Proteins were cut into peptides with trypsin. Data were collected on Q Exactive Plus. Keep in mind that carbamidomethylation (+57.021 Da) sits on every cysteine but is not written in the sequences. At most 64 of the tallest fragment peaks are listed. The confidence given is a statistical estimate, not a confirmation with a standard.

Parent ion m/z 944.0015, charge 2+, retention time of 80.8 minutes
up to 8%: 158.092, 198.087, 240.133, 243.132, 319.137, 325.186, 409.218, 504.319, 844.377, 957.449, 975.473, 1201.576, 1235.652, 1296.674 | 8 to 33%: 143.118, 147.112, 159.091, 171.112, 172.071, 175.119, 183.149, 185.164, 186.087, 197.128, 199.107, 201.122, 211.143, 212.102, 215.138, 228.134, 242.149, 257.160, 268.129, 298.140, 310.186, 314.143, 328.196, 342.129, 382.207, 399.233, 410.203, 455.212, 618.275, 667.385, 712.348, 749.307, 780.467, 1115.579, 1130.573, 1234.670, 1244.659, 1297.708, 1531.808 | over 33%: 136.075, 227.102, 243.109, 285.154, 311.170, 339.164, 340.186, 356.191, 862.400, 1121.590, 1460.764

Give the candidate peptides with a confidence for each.
#1 ANGLAPEIPEDLYMLIK (confidence 98%)

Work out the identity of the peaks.
* 136.075 = imm(Y)
* 147.112 = y1
* 158.092 = a2
* 186.087 = b2
* 242.149 = int GLA
* 243.109 = b3
* 285.154 = int NGL
* 298.140 = int APE
* 328.196 = a4
* 339.164 = b4-NH3
* 340.186 = int PEI
* 342.129 = int PED
* 356.191 = b4
* 409.218 = b5-H2O
* 410.203 = b5-NH3
* 455.212 = int IPED
* 504.319 = y4
* 618.275 = int PEDLY
* 667.385 = y5
* 780.467 = y6
* 975.473 = b10-NH3
* 1121.590 = y9
* 1234.670 = y10
* 1460.764 = y12
* 1531.808 = y13

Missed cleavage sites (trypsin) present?
The peptide contains none.

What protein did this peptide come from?
Small ribosomal subunit protein uS15 N-terminal domain-containing protein (PTTT1_LOCUS1307, A0A8J9SX59), residues 77 to 93.

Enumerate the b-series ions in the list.
b2, b3 and b4.

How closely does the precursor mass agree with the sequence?
Against the calculated m/z of 944.0002, the error is +1.3 ppm.